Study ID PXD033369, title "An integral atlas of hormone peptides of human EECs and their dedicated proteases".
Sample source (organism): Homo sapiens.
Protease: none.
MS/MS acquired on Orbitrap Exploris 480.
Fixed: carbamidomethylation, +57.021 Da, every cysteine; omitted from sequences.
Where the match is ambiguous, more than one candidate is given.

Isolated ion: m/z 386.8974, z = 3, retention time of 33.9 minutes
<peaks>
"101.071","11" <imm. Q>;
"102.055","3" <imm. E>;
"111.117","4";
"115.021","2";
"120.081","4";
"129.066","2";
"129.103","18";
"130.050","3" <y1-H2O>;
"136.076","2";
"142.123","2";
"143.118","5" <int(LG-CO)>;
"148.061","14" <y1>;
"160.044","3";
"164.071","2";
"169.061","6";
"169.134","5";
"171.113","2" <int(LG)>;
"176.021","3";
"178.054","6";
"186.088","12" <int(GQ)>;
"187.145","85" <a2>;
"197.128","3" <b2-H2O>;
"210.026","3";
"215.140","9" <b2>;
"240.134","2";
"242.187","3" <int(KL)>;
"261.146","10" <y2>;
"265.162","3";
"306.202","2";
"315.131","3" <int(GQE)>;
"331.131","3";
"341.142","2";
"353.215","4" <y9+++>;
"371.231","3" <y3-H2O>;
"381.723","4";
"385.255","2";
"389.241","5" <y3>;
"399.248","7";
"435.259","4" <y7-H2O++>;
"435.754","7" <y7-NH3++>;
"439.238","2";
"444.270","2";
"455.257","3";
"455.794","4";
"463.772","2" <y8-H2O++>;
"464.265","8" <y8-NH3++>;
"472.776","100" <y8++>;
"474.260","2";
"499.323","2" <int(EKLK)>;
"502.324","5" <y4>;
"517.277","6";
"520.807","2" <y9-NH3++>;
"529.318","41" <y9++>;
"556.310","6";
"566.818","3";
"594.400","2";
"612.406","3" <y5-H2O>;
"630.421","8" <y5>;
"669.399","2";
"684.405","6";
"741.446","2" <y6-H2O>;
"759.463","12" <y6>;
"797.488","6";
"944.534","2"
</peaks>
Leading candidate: TLGQEKLKLE - secure
PTMs: none
Formula: C51H91N13O17
Precursor mass error: +4.1 ppm
Matched intensity: 74%
Source protein: Keratin, type II cytoskeletal 8 (KRT8, P05787)
Residues: 153-162
Organism: Homo sapiens
Residues whose order the peaks leave open: G3-Q4